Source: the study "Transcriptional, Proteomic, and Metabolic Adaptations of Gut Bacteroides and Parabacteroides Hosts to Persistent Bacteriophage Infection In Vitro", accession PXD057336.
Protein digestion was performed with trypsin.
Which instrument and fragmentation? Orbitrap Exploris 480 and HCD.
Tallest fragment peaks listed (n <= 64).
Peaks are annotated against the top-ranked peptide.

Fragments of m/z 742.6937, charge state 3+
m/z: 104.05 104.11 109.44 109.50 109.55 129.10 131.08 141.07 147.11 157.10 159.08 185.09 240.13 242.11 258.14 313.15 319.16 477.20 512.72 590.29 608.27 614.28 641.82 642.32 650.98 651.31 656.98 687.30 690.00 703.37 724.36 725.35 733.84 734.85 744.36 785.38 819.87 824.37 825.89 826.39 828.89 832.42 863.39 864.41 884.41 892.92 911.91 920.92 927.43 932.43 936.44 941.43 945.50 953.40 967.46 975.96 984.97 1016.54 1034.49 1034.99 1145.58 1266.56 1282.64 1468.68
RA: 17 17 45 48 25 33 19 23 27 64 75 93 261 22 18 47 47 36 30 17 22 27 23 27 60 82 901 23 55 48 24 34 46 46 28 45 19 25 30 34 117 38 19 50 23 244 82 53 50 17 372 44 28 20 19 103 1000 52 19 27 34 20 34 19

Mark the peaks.
* 147.11 = y1 +K
* 319.16 = y3 +GD
* 590.29 = y5 +RD
* 703.37 = y6 +L
* 832.42 = y7 +E
* 945.50 = y8 +L
* 1016.54 = y9 +A
* 1145.58 = y10 +E
* 1282.64 = y11 +H
* 641.82 = y11²⁺
* 734.85 = y13²⁺ +GE
* 785.38 = y14²⁺ +T
* 828.89 = y15²⁺ +S
* 864.41 = y16²⁺ +A
* 892.92 = y17²⁺ +G
* 936.44 = y18²⁺ +S
* 984.97 = y19²⁺ +P
* 656.98 = y19³⁺
* 1034.49 = y20²⁺ +V
* 690.00 = y20³⁺
* 159.08 = b2 +AS
* 258.14 = b3 +V
* 129.10 = y1-H2O
* 884.41 = y17-NH3²⁺
* 927.43 = y18-H2O²⁺
* 975.96 = y19-H2O²⁺
* 141.07 = b2-H2O
* 240.13 = b3-H2O
* 131.08 = a2
* 157.10 = internal PS-CO
* 185.09 = internal PS
* 242.11 = internal PSG
* 313.15 = internal PSGA
* 642.32 = y11²⁺ 13C
* 1034.99 = y20²⁺ 13C

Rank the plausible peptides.
  ASVPSGASTGEHEALELRDGDK - 99%